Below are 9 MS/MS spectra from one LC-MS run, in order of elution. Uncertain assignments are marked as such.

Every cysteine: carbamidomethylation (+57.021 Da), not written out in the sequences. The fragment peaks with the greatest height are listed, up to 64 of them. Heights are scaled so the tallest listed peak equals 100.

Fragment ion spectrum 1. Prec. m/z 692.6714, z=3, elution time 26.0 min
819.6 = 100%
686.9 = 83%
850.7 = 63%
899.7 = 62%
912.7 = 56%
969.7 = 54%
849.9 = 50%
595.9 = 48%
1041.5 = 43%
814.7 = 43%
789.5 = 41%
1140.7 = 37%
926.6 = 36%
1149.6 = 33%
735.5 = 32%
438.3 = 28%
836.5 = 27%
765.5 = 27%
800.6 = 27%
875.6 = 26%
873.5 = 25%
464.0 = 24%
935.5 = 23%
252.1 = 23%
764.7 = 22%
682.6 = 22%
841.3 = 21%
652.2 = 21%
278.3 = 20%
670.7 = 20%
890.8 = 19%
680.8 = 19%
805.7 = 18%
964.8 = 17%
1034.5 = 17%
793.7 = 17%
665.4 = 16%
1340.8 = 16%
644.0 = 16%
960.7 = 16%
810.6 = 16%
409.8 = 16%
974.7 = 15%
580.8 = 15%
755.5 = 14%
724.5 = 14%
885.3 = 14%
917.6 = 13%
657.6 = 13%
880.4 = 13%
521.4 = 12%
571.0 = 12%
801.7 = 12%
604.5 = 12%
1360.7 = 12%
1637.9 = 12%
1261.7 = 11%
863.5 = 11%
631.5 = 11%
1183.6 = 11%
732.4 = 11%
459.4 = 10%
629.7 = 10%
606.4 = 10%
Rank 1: HNGEPAETVVDHGQGVAVMK with an M+1 precursor, probability 99%
Bonds covered: 15 of 19 | Measured neutral mass: 2074.992 Da (M+1 peak) | Residues the ladder does not order: G3-E4, P5-A6, G15-V16, M19-K20
Fragment annotation:
252.1: b2
278.3: y2
438.3: b4
464.0: y9++
521.4: y10++
571.0: y11++
604.5: y6
606.4: b6
644.0: b12++ or b19+++
670.7: y13++
732.4: y7
735.5: y14++ or b7
789.5: y8
810.6: y16-H2O++
814.7: b16++
819.6: y16++
836.5: b8
849.9: b17++
899.7: b18++
912.7: y18++
917.6: b9-H2O
926.6: y9
935.5: b9
960.7: y19-H2O++
969.7: y19++
1034.5: b10
1041.5: y10
1140.7: y11
1149.6: b11
1340.8: y13
1637.9: y16

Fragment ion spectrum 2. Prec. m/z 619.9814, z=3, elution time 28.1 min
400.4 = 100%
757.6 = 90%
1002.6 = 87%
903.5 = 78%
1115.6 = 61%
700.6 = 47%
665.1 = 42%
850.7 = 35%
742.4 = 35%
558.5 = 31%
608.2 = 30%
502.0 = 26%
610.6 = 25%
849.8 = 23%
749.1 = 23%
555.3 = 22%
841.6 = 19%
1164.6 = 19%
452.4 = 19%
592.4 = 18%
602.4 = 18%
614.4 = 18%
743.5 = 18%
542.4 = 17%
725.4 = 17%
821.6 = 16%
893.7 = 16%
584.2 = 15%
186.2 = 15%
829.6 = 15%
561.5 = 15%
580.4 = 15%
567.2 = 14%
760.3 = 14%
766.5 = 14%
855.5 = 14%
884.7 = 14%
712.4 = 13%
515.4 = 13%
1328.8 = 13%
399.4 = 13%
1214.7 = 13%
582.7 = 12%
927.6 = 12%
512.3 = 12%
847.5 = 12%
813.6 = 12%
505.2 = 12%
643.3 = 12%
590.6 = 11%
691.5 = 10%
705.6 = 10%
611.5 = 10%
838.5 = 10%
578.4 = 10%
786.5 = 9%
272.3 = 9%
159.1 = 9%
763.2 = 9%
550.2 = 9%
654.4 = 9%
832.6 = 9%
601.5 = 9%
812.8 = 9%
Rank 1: ASGQNANVIVCEVDPRK with an M+1 precursor, probability 99%
Bonds covered: 14 of 16 | Measured neutral mass: 1856.922 Da (M+1 peak) | Residues the ladder does not order: P15-K17
Fragment annotation:
159.1: b2
400.4: y3
452.4: y7++
502.0: y8++
512.3: b6-NH3
515.4: y4
558.5: y9++
567.2: y15+++
608.2: y10++
614.4: y5
643.3: b7
665.1: y11++
691.5: y12-H2O++
700.6: y12++
725.4: b8-NH3 or y6-H2O
742.4: b8
743.5: y6
757.6: y13++
821.6: y14++
855.5: b9
884.7: y16-H2O++
893.7: y16++
903.5: y7
1002.6: y8
1115.6: y9
1214.7: y10
1328.8: y11

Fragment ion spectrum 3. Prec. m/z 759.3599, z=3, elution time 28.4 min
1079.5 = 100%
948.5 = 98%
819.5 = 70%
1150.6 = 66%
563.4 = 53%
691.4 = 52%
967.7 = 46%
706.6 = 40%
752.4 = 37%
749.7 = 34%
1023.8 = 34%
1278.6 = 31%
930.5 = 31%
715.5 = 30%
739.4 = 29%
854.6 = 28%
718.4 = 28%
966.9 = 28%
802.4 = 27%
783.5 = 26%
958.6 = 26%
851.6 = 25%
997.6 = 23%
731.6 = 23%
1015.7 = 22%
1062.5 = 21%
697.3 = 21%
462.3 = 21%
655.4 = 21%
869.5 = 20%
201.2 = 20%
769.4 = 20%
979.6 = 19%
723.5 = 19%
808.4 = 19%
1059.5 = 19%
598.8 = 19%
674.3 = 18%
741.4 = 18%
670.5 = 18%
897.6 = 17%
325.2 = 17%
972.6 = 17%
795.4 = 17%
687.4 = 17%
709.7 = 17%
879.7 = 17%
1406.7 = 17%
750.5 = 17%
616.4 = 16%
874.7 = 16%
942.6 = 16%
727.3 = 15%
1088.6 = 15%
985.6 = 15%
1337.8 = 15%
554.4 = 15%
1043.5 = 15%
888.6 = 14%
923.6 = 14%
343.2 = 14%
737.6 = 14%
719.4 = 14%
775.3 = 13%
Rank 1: EVNPSKDVQQAMEQQTSAER with an M+1 precursor, probability 99%
Bonds covered: 12 of 19 | Measured neutral mass: 2275.058 Da (M+1 peak) | Residues the ladder does not order: E1-V2, P4-K6, D7-V8, S17-R20
Fragment annotation:
201.2: a2
325.2: b3-H2O
343.2: b3
462.3: y4
554.4: b10-H2O++
563.4: y5
598.8: b11++
655.4: b6
691.4: y6
752.4: b7-H2O
819.5: y7
851.6: b8-H2O
869.5: b8
930.5: y8-H2O
948.5: y8
979.6: b9-H2O
997.6: b9
1023.8: y18++
1062.5: y9-NH3
1079.5: y9
1150.6: y10
1278.6: y11
1406.7: y12

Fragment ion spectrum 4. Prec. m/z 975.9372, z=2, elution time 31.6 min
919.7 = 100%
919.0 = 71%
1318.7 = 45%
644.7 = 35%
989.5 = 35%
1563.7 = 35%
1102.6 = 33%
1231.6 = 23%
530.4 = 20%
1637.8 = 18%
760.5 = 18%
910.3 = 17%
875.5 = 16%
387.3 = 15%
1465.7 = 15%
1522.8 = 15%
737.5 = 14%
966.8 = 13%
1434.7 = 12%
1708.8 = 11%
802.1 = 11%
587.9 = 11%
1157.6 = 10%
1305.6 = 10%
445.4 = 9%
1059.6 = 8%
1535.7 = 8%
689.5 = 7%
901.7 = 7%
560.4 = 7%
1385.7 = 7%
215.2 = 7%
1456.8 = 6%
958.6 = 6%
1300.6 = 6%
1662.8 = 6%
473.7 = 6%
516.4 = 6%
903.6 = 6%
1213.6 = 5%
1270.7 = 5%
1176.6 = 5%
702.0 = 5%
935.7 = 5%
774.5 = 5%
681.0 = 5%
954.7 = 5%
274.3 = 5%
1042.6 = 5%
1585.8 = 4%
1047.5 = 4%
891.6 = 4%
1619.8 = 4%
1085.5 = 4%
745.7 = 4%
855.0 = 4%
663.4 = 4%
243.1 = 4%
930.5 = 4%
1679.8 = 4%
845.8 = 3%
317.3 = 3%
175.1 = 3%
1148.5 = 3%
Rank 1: EIAN[Deamidated]GFSELNDAEDQAAR, probability 90%
Bonds covered: 15 of 17 | Measured neutral mass: 1949.860 Da | Residues the ladder does not order: E1-I2
Fragment annotation:
175.1: y1
215.2: a2
243.1: b2
317.3: y3
445.4: y4
560.4: y5
689.5: y6
760.5: y7
855.0: y16++
875.5: y8
966.8: parent-H2O++
989.5: y9
1059.6: b10-NH3
1085.5: y10-NH3
1102.6: y10
1213.6: y11-H2O
1231.6: y11
1300.6: y12-H2O
1318.7: y12
1465.7: y13
1522.8: y14
1619.8: y15-H2O
1637.8: y15
1708.8: y16

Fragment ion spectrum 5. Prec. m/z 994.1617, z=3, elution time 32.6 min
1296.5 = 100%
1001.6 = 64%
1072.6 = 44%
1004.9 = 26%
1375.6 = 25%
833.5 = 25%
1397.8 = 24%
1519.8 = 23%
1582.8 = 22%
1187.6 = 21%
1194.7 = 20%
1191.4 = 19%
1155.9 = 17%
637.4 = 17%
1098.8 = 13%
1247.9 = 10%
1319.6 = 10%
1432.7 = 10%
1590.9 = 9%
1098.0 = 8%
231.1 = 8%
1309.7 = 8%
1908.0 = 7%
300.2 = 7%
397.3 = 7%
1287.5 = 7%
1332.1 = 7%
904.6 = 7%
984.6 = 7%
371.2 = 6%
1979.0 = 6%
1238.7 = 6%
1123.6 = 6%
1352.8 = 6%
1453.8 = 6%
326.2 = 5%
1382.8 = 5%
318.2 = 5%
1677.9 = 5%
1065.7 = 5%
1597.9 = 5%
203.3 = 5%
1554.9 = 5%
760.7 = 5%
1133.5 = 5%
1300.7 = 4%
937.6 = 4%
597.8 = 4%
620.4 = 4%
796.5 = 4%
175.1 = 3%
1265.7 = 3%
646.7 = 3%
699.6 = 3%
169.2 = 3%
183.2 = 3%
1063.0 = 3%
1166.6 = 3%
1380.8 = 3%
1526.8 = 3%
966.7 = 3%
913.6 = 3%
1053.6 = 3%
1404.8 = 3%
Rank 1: TESAPLADADGRVVAEPIDAPAPVPSYDR with an M+1 precursor, probability 99%
Bonds covered: 19 of 28 | Measured neutral mass: 2979.463 Da (M+1 peak) | Residues the ladder does not order: T1-E2, A9-D10, G11-V14, P23-V24, P25-D28
Fragment annotation:
175.1: y1
203.3: a2
231.1: b2
318.2: b3
371.2: b4-H2O
620.4: y5-NH3
637.4: y5
699.6: y13++
833.5: y7
904.6: y8
984.6: y9-NH3
1001.6: y9
1004.9: y19++
1053.6: y20-H2O++
1072.6: y10
1098.0: y21++
1155.9: y22++
1166.6: b12-H2O
1187.6: y11
1191.4: y23++
1238.7: y24-H2O++
1247.9: y24++
1265.7: b13-H2O
1296.5: y25++
1300.7: y12
1375.6: y27++
1380.8: y13-NH3
1382.8: b14
1397.8: y13
1453.8: b15
1526.8: y14
1582.8: b16
1597.9: y15
1908.0: b19
1979.0: b20

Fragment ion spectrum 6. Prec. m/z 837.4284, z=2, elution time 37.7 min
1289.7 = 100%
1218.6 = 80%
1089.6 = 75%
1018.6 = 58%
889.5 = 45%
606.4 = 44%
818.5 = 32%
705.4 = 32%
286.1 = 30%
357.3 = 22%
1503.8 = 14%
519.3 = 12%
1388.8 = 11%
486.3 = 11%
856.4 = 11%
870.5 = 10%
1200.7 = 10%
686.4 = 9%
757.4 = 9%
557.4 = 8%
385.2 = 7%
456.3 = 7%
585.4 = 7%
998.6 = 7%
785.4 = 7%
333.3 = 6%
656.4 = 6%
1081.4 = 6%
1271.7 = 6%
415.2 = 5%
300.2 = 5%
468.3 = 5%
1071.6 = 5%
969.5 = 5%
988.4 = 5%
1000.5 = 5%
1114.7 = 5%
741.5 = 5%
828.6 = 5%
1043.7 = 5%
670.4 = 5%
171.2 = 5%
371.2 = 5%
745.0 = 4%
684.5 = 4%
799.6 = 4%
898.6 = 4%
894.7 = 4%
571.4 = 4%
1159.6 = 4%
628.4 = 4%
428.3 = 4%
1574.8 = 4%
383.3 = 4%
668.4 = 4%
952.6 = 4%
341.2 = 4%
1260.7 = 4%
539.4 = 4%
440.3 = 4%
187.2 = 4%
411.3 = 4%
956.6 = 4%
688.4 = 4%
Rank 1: unassigned
Measured neutral mass: 1672.842 Da

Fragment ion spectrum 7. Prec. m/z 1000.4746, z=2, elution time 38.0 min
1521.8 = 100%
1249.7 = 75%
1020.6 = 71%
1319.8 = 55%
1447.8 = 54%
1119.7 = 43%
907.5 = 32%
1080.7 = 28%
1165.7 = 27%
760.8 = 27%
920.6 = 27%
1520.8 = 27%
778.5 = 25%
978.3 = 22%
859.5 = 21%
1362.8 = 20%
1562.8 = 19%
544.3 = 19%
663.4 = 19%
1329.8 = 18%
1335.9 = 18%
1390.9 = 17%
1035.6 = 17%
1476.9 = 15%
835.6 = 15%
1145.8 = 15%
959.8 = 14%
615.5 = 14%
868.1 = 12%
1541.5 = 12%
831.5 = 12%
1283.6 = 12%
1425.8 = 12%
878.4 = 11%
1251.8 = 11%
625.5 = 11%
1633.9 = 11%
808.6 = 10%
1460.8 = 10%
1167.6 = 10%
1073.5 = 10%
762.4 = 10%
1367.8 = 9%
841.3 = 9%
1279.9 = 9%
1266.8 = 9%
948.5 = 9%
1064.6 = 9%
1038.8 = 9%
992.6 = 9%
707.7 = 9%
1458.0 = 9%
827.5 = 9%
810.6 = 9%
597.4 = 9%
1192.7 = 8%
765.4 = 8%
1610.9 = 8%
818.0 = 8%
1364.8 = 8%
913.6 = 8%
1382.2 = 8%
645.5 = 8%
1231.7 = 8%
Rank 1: GYSEDGAAEVLEYAGAAVAR with an M+1 precursor, probability 99%
Bonds covered: 9 of 19 | Measured neutral mass: 1998.935 Da (M+1 peak) | Residues the ladder does not order: G1-E4, G6-A7, A8-E9, G15-R20
Fragment annotation:
544.3: y6
597.4: y7-H2O
615.5: y7
778.5: y8
907.5: y9
1020.6: y10
1119.7: y11
1231.7: y12-NH3
1319.8: y13
1447.8: y15
1562.8: y16

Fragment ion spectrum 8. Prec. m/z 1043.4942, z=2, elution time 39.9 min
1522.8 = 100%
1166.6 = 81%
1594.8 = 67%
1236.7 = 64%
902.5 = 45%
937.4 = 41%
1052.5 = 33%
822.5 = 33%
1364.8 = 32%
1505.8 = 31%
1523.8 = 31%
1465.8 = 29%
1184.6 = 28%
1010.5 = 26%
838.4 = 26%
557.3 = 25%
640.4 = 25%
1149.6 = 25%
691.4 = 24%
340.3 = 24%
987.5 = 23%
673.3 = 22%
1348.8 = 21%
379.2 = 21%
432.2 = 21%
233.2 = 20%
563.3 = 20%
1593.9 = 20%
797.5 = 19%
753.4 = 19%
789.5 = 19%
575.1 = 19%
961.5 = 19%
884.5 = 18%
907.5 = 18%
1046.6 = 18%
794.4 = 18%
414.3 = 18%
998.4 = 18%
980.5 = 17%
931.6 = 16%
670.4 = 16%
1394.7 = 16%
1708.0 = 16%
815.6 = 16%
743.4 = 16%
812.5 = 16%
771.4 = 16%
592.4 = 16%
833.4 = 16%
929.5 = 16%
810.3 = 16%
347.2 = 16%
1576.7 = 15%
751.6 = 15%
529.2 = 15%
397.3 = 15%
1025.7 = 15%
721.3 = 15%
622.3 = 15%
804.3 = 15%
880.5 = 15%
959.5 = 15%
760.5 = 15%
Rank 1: FACLAGTQAIDDAYNWIR with an M+1 precursor, probability 99%
Bonds covered: 10 of 17 | Measured neutral mass: 2084.974 Da (M+1 peak) | Residues the ladder does not order: F1-C3, A9-I10, Y14-R18
Fragment annotation:
379.2: b3
563.3: b5
592.4: a6
721.3: b7
751.6: y5
797.5: y14++
822.5: y6
902.5: b9-H2O
937.4: y7
1052.5: y8
1236.7: y10
1364.8: y11
1465.8: y12
1505.8: y13-NH3
1522.8: y13
1523.8: y13 M+1
1593.9: y14
1594.8: b15-NH3

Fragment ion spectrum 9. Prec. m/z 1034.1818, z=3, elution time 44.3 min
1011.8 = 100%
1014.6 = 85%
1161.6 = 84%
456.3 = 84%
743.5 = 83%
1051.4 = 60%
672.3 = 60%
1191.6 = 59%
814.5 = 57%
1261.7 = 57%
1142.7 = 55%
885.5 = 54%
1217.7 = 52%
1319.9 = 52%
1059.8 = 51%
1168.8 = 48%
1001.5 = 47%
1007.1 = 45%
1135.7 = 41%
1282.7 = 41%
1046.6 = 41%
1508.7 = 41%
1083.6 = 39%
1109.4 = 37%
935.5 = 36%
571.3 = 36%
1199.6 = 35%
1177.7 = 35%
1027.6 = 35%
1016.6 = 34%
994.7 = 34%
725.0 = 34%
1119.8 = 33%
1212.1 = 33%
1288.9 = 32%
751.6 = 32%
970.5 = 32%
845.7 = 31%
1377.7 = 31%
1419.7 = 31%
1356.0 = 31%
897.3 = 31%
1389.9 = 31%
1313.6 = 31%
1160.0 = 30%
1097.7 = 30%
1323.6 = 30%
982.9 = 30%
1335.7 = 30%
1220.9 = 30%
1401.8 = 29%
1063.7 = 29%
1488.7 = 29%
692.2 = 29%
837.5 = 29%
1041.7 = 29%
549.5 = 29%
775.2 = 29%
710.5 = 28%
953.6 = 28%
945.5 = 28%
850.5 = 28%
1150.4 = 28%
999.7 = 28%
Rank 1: IYLEGGSGGVSGGTLASFGEVFEAAATDPLAR with an M+1 precursor, probability 90%
Bonds covered: 11 of 31 | Measured neutral mass: 3099.524 Da (M+1 peak) | Residues the ladder does not order: I1-L3, E4-A16, S17-G19, E20-V21, P29-R32
Fragment annotation:
456.3: y4
571.3: y5
672.3: y6
710.5: b16++
743.5: y7
814.5: y8
885.5: y9
1014.6: y10
1161.6: y11
1356.0: y29++
1389.9: y13
1401.8: b16-H2O
1419.7: b16
1488.7: b17-H2O

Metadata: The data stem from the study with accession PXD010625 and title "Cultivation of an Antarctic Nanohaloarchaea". Sample conditions: run type: fraction series; organism: Candidatus Nanohaloarchaeum antarcticus with Halorubrum lacusprofundi (enrichment co-culture); material: cells (whole cell protein extract); extract: SDS-PAGE gel slice, in-gel trypsin digest; fraction: gel slice 52-95 kDa. Peptides were generated by digestion with trypsin. MS instrument: Orbitrap Fusion Lumos. MS2 resolution: low (0.5 m/z tolerance).